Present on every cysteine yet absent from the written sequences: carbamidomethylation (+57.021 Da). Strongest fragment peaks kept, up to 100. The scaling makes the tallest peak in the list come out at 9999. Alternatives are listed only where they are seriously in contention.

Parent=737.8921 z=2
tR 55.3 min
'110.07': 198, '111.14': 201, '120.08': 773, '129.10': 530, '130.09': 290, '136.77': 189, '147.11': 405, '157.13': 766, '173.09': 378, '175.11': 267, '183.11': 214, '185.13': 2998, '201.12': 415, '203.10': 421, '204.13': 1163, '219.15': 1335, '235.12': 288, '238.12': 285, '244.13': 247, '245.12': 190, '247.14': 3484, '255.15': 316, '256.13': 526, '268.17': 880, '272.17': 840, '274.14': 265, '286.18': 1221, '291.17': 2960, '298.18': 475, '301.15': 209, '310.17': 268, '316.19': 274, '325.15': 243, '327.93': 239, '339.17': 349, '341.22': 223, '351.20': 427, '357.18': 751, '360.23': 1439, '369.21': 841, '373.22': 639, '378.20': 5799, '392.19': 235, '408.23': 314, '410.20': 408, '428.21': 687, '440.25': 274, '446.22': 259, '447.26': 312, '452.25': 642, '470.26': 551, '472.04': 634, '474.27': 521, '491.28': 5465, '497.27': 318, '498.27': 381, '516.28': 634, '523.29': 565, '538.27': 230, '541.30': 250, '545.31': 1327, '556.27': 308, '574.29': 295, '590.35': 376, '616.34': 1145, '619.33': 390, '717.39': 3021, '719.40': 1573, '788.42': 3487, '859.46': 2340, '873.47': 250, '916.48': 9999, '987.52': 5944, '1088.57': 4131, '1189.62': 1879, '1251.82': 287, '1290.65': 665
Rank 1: IATTTAGAATAATTPR, probability 90%
Theoretical neutral mass: 1473.7787 Da | Error: -6.1 ppm | Explained intensity: 54% | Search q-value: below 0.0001 | Organism: Rattus norvegicus
Assigned peaks: 157.13 a2 | 173.09 int AT | 175.11 int TT-CO | 185.13 b2 | 203.10 int TT | 255.15 y2-NH3 | 256.13 int ATT-H2O | 268.17 b3-H2O | 272.17 y2 | 274.14 int ATT | 286.18 b3 | 301.15 int TAGA | 369.21 b4-H2O | 373.22 y3 | 470.26 b5-H2O | 474.27 y4 | 541.30 b6-H2O | 545.31 y5 | 616.34 y6 | 717.39 y7 | 788.42 y8 | 859.46 b10 | 916.48 y10 | 987.52 y11 | 1088.57 y12 | 1189.62 y13 | 1290.65 y14

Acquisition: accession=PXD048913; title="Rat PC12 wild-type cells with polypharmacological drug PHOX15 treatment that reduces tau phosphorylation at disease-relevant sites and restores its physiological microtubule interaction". Organism: Rattus norvegicus. Proteins were proteolysed with trypsin. Measurements were performed with Q Exactive as the instrument.